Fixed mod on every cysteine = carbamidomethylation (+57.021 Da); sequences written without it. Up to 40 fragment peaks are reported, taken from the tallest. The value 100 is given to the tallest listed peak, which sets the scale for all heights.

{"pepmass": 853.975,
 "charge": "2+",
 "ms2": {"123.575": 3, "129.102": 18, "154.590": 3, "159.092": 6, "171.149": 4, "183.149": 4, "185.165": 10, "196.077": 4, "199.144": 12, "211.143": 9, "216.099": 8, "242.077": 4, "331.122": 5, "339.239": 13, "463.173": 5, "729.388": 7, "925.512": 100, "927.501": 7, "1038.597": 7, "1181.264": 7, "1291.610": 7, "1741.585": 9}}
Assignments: 729.388 y7, 925.512 y9, 1038.597 y10, 331.122 b4, 242.077 b3-18, 183.149 internal-PI-28, 211.143 internal-PI, 216.099 internal-SGA, 339.239 internal-PIK
Potential peptides:
#1 DSGAPIKIPVGPETLGR [probable]
Share of listed intensity explained: 62%
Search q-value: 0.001
Taxon: Mus musculus
Neutral mass: 1705.935 Da

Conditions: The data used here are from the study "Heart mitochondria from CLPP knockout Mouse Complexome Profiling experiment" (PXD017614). Taxonomy: Mus musculus. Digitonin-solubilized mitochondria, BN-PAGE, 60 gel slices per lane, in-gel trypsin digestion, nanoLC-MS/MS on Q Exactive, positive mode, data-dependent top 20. Recorded for this sample: material: heart mitochondria; extract: digitonin, BN-PAGE gel slices. The protein sample was treated with trypsin for digestion. Source instrument: Q Exactive. These are deconvoluted peaks, so an ion of higher charge, the precursor included, can appear at its 1+ m/z.